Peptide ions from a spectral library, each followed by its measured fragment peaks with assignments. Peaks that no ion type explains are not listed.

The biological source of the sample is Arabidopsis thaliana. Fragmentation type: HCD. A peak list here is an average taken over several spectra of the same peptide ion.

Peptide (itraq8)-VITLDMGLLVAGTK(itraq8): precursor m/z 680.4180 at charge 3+
[104.052, 0.20] immonium M
[305.209, 0.17] intact tag
[330.163, 0.15] internal TLD
[404.276, 1.00] b1
[451.314, 0.47] y1
[517.358, 0.55] b2
[552.359, 0.14] y2
[600.397, 0.17] b3-H2O
[609.379, 0.34] y3
[618.407, 0.29] b3
[731.492, 0.14] b4
[846.518, 0.83] b5
[977.563, 0.17] b6
[1034.581, 0.86] b7
ID confidence: 0.99

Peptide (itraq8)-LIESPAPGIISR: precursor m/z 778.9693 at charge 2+
[141.102, 0.14] internal PA-CO
[155.081, 0.31] internal PG
[157.097, 0.07] internal SP-CO
[158.092, 0.12] y1-NH3
[169.097, 0.08] internal PA
[175.118, 0.56] y1
[185.092, 0.06] internal SP
[199.180, 0.10] internal II-CO
[227.175, 0.07] internal II
[245.124, 0.15] y2-NH3
[256.129, 0.07] internal SPA
[262.150, 0.14] y2
[268.165, 0.68] internal PGI
[305.209, 0.17] intact tag
[323.171, 0.14] internal PAPG
[358.207, 0.11] y3-NH3
[375.234, 0.10] y3
[381.249, 0.28] internal PGII
[390.298, 0.21] a1
[418.293, 1.00] b1
[436.255, 0.11] internal PAPGI
[468.280, 0.07] internal PGIIS
[503.382, 0.06] a2
[531.377, 0.20] b2
[549.340, 0.06] internal PAPGII
[625.367, 0.33] y6-NH3
[642.393, 0.40] y6
[660.420, 0.16] b3
[713.429, 0.08] y7
[729.443, 0.06] b4-H2O
[747.458, 0.10] b4
[793.459, 0.07] y8-NH3
[810.483, 0.50] y8
[879.502, 0.07] y9-H2O
[897.514, 0.59] y9
[915.541, 0.09] b6
[1008.547, 0.11] y10-H2O
[1026.556, 0.28] y10
[1139.641, 0.35] y11
ID confidence: 0.99

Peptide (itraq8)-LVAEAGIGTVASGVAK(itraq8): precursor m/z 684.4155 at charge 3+
[102.054, 0.15] immonium E
[141.065, 0.07] internal GT-H2O
[143.117, 0.17] internal VA-CO
[159.076, 0.13] internal GT
[171.113, 0.10] internal VA
[173.128, 0.08] internal TV-CO
[183.113, 0.06] internal TV-H2O
[201.123, 0.07] internal TV
[305.209, 0.20] intact tag
[390.299, 0.13] a1
[418.293, 0.85] b1
[451.314, 0.58] y1
[517.361, 0.56] b2
[522.352, 0.32] y2
[588.398, 0.38] b3
[678.437, 0.14] y4
[717.441, 0.54] b4
[765.474, 0.10] y5
[788.478, 0.26] b5
[845.500, 1.00] b6
[958.585, 0.12] b7
[1098.639, 0.11] b9-H2O
ID confidence: 0.99

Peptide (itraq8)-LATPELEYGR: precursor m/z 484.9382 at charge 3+
[136.075, 0.35] immonium Y
[158.092, 0.28] y1-NH3
[175.119, 0.47] y1
[215.113, 0.15] y2-NH3
[232.141, 0.11] y2
[305.208, 0.17] intact tag
[372.179, 0.06] internal ELE
[378.178, 0.19] y3-NH3
[390.297, 0.14] a1
[395.203, 0.41] y3
[418.293, 1.00] b1
[461.336, 0.06] a2
[489.330, 0.47] b2
[506.238, 0.08] y4-H2O
[524.246, 0.23] y4
[572.368, 0.13] b3-H2O
[590.380, 0.06] b3
[637.330, 0.53] y5
[748.360, 0.13] y6-H2O
[766.372, 0.34] y6
[767.363, 0.08] y6 isotope
[863.418, 0.20] y7
ID confidence: 0.99